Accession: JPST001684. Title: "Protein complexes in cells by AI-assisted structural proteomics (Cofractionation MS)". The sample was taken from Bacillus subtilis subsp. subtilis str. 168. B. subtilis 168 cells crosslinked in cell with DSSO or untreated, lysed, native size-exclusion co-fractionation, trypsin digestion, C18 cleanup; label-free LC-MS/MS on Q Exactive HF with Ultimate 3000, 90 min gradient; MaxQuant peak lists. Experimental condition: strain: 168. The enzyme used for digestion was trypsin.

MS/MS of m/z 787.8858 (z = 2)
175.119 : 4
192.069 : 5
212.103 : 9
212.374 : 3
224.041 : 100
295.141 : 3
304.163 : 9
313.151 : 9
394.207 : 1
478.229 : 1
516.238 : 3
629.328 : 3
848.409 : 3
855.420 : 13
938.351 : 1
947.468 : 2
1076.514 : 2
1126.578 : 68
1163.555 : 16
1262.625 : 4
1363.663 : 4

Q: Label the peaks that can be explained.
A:
mz,ion
1163.555,y10
855.420,b8
313.151,b3
212.103,b2
1262.625,y11
1363.663,y12
175.119,y1
295.141,b3-H2O
848.409,y7
1076.514,y9
947.468,y8
478.229,y4
394.207,b4-H2O

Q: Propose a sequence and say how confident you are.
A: PNTVSEVQELSESR (confident, 99%)

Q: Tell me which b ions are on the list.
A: b2, b3 and b8.

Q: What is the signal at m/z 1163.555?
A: What appears at m/z 1163.555 is y10, namely the last 10 residues (SEVQELSESR), charge 1+.